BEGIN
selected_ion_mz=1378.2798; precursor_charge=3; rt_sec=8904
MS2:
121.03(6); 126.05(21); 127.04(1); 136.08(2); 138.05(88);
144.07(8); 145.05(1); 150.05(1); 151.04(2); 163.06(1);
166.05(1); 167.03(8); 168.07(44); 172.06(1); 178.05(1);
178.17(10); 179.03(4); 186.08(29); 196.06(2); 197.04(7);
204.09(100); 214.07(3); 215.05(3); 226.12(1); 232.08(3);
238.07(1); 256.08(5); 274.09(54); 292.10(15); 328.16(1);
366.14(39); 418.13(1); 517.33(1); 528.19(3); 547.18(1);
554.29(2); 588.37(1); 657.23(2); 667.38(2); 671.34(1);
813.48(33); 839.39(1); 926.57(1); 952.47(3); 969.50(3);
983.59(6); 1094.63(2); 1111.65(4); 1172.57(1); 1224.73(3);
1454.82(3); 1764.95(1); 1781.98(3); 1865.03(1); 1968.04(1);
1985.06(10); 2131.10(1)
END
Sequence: NN[Glycan:HexNAc4Hex5Fuc1NeuAc2]VTEIQGIPGAASGLIK 90%
PTMs: an N-glycan of composition HexNAc4Hex5Fuc1NeuAc2 on N2
Chemical formula: C167H278N28O91
Calculated monoisotopic mass: 4131.7987 Da
Precursor mass error: +4.6 ppm
Matched intensity: 82%
Bond coverage: 8 of 17
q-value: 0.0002
Observed mass: 4131.818 Da
Peak assignments: HexNAc fragment oxonium at 138.05 | HexNAc fragment oxonium at 144.07 | HexNAc-2H2O oxonium at 168.07 | HexNAc-H2O oxonium at 186.08 | HexNAc oxonium at 204.09 | internal PGA at 226.12 | NeuAc-H2O oxonium at 274.09 | NeuAc oxonium at 292.10 | b3 at 328.16 | HexHexNAc oxonium at 366.14 | y5 at 517.33 | Hex2HexNAc oxonium at 528.19 | y6 at 588.37 | HexHexNAcNeuAc oxonium at 657.23 | b6 at 671.34 | y9 at 813.48 | b8-NH3 at 839.39 | y10 at 926.57 | b9-NH3 at 952.47 | b9 at 969.50 | y11 at 983.59 | y12 at 1111.65 | y13 at 1224.73 | y15 at 1454.82 | Y0 at 1781.98 | Y1 at 1985.06 | Y1+Fuc at 2131.10

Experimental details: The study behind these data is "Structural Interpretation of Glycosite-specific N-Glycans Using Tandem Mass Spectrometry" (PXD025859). Experimental condition: organism: Mus musculus; material: brain; treatment: untreated; extract: C18 desalting, MAX then HILIC glycopeptide enrichment. For digestion, trypsin was used. The fragmentation method was HCD, and the measurements were made on Orbitrap Fusion Lumos.